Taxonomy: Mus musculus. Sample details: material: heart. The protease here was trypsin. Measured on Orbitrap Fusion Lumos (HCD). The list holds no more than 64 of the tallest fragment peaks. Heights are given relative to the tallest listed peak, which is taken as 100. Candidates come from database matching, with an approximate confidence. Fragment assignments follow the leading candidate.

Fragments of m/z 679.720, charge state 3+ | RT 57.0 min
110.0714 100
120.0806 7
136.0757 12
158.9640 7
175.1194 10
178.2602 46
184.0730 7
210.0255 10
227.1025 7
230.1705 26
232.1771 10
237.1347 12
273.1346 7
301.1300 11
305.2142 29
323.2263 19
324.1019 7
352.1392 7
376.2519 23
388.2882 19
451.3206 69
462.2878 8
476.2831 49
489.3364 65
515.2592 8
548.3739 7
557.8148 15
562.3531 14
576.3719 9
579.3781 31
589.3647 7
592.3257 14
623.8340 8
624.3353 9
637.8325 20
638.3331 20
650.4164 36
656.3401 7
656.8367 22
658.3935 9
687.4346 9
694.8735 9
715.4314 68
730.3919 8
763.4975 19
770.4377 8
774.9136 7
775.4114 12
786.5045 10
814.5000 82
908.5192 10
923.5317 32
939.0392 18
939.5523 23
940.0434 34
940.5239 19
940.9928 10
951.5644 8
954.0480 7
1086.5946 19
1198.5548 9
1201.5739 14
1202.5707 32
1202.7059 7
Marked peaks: 110.0714 -> immonium H, 136.0757 -> immonium Y, 227.1025 -> int(PE), 237.1347 -> int(VH), 273.1346 -> int(HY-CO), 301.1300 -> int(HY), 305.2142 -> cleaved tag, 324.1019 -> int(YC[+57.0215]), 376.2519 -> b1, 451.3206 -> y1, 476.2831 -> b6++, 489.3364 -> b2, 557.8148 -> b7++, 562.3531 -> y2-NH3, 579.3781 -> y2, 637.8325 -> b8++, 638.3331 -> b8++ iso1, 650.4164 -> y3, 687.4346 -> a4, 715.4314 -> b4, 763.4975 -> y4, 774.9136 -> y10++, 775.4114 -> y10++ iso1, 786.5045 -> a5, 814.5000 -> b5, 923.5317 -> y5, 951.5644 -> b6, 1086.5946 -> y6
Best match: [+304.2071]-ALPEVHYC[+57.0215]LAQK[+304.2071] (prob. 99%)
Mods: a TMTpro tag on the N-terminus, carbamidomethylation on C8 and a TMTpro tag on K12; Monoisotopic mass: 2036.1374 Da; Explained intensity: 62%; Cleavages seen: 10 of 11; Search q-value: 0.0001; From protein: Galactose-1-phosphate uridylyltransferase (Galt, Q03249); Taxon: Mus musculus